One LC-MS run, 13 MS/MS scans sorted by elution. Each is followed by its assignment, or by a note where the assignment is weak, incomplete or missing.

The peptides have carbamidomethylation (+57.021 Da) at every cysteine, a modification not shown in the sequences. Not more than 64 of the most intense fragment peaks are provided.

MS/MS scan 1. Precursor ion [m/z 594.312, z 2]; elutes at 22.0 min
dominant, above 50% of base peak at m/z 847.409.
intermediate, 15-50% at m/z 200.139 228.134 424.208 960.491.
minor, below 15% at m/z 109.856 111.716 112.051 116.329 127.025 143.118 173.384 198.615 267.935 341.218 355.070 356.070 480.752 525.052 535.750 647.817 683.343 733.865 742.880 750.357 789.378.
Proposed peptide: NLLPTSHSYR, likely, 75%
Matched peaks:
ion	m/z
a(2)	200.139
b(2)	228.134
b(3)	341.218
y(7)^2+	424.208
y(8)^2+	480.752
y(6)	750.357
y(7)	847.409
y(8)	960.491

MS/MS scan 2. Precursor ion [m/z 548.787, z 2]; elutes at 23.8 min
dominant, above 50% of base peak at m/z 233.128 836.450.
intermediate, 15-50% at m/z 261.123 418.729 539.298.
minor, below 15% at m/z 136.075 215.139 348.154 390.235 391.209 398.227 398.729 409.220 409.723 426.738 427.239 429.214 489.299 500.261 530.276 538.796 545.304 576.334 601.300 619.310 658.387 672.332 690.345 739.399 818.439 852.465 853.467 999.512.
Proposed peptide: PYPYSVTAAK, confident, 99%
Matched peaks:
ion	m/z
imm. Y	136.075
a(2)	233.128
b(2)	261.123
internal-PYS	348.154
y(4)	390.235
y(8)-18^2+	409.723
y(8)^2+	418.729
y(5)	489.299
y(9)^2+	500.261
y(6)	576.334
internal-PYSVTA	619.310
y(7)	739.399
y(8)-18	818.439
y(8)	836.450
y(9)	999.512

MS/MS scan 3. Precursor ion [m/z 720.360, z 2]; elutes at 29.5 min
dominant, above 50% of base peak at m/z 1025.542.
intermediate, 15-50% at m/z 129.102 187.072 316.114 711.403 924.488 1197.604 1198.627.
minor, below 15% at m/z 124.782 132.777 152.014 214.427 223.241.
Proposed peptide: DAEVTGVDIDLHR, probable, 90%
Matched peaks:
ion	m/z
b(2)	187.072
b(3)	316.114
y(8)	924.488
y(9)	1025.542

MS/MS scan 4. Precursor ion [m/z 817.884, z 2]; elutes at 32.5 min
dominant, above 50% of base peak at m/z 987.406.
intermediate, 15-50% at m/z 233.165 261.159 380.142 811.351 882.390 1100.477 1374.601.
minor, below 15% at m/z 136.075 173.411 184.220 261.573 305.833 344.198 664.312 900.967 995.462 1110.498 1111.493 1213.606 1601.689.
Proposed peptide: IFTYDIAGGKYEEE, probable, 90%
Matched peaks:
ion	m/z
imm. Y	136.075
a(2)	233.165
b(2)	261.159
b(3)-18	344.198
internal-TYD	380.142
y(7)	811.351
y(8)	882.390
y(9)	995.462
y(10)	1110.498
y(10) isotope	1111.493
y(12)	1374.601

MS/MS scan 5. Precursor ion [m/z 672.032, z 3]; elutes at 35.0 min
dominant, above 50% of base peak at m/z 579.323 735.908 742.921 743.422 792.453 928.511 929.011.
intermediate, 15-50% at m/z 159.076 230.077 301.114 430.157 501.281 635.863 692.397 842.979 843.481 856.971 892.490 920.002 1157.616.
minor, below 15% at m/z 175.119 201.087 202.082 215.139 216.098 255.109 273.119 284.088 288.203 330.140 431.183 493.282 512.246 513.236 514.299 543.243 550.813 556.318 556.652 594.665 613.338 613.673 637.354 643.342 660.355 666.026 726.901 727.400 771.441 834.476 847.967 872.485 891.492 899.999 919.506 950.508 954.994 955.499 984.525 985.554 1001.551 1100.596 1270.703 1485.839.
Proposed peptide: SAGNTVTLIGN(deam)LTKEPELR, confident, 99%
Matched peaks:
ion	m/z
b(2)	159.076
y(1)	175.119
internal-TL	215.139
b(3)	216.098
internal-GNT-18	255.109
internal-GNT	273.119
y(2)	288.203
b(4)	330.140
b(6)-18	512.246
b(6)-17	513.236
y(4)	514.299
y(5)	643.342
precursor-18^3+	666.026
y(12)^2+	692.397
y(13)^2+	742.921
y(13)^2+ isotope	743.422
y(6)	771.441
y(14)^2+	792.453
y(15)^2+	842.979
y(15)^2+ isotope	843.481
y(7)	872.485
y(16)-17^2+	891.492
y(16)^2+	899.999
y(17)-18^2+	919.506
y(17)-17^2+	920.002
y(17)^2+	928.511
y(17)^2+ isotope	929.011
y(9)	1100.596
y(10)	1157.616
y(11)	1270.703

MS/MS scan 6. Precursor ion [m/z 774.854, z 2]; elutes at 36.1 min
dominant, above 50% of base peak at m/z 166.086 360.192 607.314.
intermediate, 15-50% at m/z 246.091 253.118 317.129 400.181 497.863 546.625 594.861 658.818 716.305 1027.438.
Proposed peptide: NMAPSNTPEPSIGSF, probable, 90%
Matched peaks:
ion	m/z
y(1)	166.086
b(2)	246.091
y(2)	253.118
b(3)	317.129
internal-PSNT	400.181
y(6)	607.314
b(7)	716.305

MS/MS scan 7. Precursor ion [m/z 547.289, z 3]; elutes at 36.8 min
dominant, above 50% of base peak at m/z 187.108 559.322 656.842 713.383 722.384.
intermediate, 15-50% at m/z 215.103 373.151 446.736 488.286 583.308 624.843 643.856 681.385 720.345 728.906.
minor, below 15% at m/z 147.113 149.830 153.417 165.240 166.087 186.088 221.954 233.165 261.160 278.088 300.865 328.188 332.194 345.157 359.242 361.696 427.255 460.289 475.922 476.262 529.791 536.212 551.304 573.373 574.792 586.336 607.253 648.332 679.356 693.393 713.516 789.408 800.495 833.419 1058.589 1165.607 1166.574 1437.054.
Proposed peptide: DVIFW(diox)M(ox)NLLKANK, probable, 90%
Matched peaks:
ion	m/z
y(1)	147.113
internal-AN	186.088
a(2)	187.108
b(2)	215.103
y(2)	261.160
b(3)	328.188
y(3)	332.194
y(4)	460.289
y(11)^3+	475.922
y(9)-64^2+	551.304
y(5)	573.373
y(9)-17^2+	574.792
y(9)^2+	583.308
y(10)-64^2+	624.843
y(10)-17^2+	648.332
y(10)^2+	656.842
y(11)-64^2+	681.385
y(11)^2+	713.383
y(7)	800.495
y(9)	1165.607

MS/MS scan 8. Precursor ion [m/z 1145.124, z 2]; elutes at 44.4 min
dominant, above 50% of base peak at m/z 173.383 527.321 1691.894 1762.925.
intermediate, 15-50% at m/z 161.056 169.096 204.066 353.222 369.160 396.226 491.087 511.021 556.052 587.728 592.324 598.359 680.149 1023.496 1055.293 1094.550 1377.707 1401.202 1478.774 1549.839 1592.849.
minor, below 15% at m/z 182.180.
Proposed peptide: AVSLLNAAAGNGIAHTMVAPALNL, probable, 90%
Matched peaks:
ion	m/z
b(4)-18	353.222
internal-PALN	396.226
y(5)	527.321
b(6)	598.359
y(15)	1478.774
y(16)	1549.839
b(17)	1592.849
b(18)	1691.894
b(19)	1762.925

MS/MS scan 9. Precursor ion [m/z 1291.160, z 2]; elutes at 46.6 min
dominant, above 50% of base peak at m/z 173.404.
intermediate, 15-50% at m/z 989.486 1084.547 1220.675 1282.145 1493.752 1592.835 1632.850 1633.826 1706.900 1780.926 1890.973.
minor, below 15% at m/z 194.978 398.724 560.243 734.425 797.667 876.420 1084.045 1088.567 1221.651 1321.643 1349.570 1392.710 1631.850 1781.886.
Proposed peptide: YPN(deam)TTINAIVTGDGQSTLGALQAFK, likely, 75%
Matched peaks:
ion	m/z
b(5)-18	560.243
y(7)	734.425
b(8)	876.420
b(9)	989.486
b(10)	1088.567
y(12)	1220.675
precursor-18^2+	1282.145
y(14)	1392.710
y(15)	1493.752
y(16)	1592.835
y(19)	1890.973

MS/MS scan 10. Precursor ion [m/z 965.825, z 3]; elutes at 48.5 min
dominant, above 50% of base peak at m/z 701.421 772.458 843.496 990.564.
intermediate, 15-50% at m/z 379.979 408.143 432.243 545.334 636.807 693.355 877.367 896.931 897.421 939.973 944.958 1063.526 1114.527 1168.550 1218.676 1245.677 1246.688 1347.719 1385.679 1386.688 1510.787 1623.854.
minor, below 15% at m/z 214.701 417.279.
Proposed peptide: SLKN(deam)GADGLN(deam)AATGIYEDLFAAGVIDAVK, likely, 75%
Matched peaks:
ion	m/z
internal-YED	408.143
y(4)	432.243
y(5)	545.334
b(14)^2+	636.807
b(15)^2+	693.355
y(7)	701.421
y(8)	772.458
y(9)	843.496
b(18)^2+	896.931
b(19)-17^2+	944.958
y(10)	990.564
b(12)	1114.527
y(12)	1218.676
y(13)	1347.719
b(15)	1385.679
b(15) isotope	1386.688
y(14)	1510.787
y(15)	1623.854

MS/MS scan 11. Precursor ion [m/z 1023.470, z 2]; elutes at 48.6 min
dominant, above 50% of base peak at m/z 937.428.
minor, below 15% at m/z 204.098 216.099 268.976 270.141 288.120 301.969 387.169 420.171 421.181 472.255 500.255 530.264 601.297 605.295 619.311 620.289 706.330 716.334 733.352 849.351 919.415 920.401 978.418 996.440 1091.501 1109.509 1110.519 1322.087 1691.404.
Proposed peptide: TEGLFAFDDIPGYSLSQ(deam)GQ, probable, 85%
Matched peaks:
ion	m/z
y(2)	204.098
b(3)	288.120
y(4)	420.171
b(5)-18	530.264
b(6)-18	601.297
internal-PGYSLS	605.295
b(6)	619.311
y(6)	620.289
y(9)-18	919.415
y(9)-17	920.401
y(9)	937.428
b(9)-18	978.418
b(9)	996.440
b(10)-18	1091.501
b(10)	1109.509
b(10) isotope	1110.519

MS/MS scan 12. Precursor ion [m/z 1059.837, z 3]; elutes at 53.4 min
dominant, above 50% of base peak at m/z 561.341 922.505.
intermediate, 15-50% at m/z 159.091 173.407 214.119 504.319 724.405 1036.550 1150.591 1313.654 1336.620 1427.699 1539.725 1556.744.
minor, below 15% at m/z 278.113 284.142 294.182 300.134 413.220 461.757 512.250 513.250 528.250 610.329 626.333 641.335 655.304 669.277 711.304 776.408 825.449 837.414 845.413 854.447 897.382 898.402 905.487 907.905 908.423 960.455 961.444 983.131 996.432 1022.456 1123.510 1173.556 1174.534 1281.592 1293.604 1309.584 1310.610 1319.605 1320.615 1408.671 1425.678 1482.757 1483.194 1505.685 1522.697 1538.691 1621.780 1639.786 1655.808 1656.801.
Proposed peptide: VNPW(ox)IDLGFDYWVENYNNPTYGPLFK, likely, 65%; or VNP(ox)WIDLGFDYWVENYNNPTYGPLFK, unlikely, 10%
The site of the modification is ambiguous.
Matched peaks (top candidate):
ion	m/z
imm. W	159.091
b(2)	214.119
internal-NY	278.113
y(2)	294.182
internal-PW(ox)	300.134
internal-PW(ox)I	413.220
y(8)^2+	461.757
y(4)	504.319
b(4)	513.250
internal-PW(ox)ID	528.250
y(5)	561.341
b(5)	626.333
internal-PW(ox)IDL	641.335
y(6)	724.405
y(7)	825.449
b(7)-17	837.414
b(7)	854.447
y(8)-17	905.487
y(8)	922.505
y(9)	1036.550
y(10)	1150.591
b(10)	1173.556
y(11)	1313.654
b(11)-17	1319.605
b(11)-17 isotope	1320.615
b(11)	1336.620
y(12)	1427.699
b(12)-17	1505.685
b(12)	1522.697
y(25)^2+	1539.725
y(13)	1556.744
b(13)	1621.780
y(14)	1655.808
y(14) isotope	1656.801

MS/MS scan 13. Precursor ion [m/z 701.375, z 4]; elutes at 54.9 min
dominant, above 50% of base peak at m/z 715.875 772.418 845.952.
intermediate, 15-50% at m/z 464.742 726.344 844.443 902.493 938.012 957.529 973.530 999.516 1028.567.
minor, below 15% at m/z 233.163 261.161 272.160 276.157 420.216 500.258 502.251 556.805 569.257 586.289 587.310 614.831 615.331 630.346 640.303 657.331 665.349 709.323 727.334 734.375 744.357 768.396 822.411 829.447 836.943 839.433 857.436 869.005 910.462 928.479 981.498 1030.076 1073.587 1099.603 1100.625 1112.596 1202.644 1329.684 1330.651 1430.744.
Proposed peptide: SALQ(deam)NAASIAALFLTTEAAIVDKPEEK, likely, 65%; or SALQN(deam)AASIAALFLTTEAAIVDKPEEK, unlikely, 30%
The site of the modification is ambiguous.
Matched peaks (top candidate):
ion	m/z
internal-LF	261.161
b(3)	272.160
y(2)	276.157
y(4)	502.251
b(6)-17	569.257
b(6)	586.289
y(11)^2+	614.831
y(11)^2+ isotope	615.331
y(5)	630.346
b(7)-17	640.303
b(7)	657.331
y(12)^2+	665.349
y(13)^2+	715.875
b(8)-18	726.344
b(8)-17	727.334
b(8)	744.357
y(14)^2+	772.418
a(9)	829.447
y(15)-18^2+	836.943
b(9)-18	839.433
y(7)	844.443
y(15)^2+	845.952
b(9)	857.436
y(16)^2+	902.493
b(10)-18	910.462
b(10)	928.479
y(17)^2+	938.012
y(8)	957.529
y(18)^2+	973.530
b(11)-18	981.498
b(11)	999.516
y(9)	1028.567
y(19)^2+	1030.076
y(20)^2+	1073.587
y(10)	1099.603
b(12)	1112.596
y(12)	1329.684
y(13)	1430.744

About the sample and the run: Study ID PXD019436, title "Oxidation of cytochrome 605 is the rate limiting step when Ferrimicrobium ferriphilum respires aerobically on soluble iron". Sample source (organism): Ferrimicrobium acidiphilum DSM 19497. Cells lysed in 1% SDS with sonication, reduced with TCEP, alkylated with iodoacetamide, chloroform-methanol precipitated, trypsin digested, SepPak cleaned, basic reverse phase fractionated into 12 fractions; nano C18 LC on Orbitrap Fusion, DDA HCD. Enzyme: trypsin. Acquired on Orbitrap Fusion with HCD.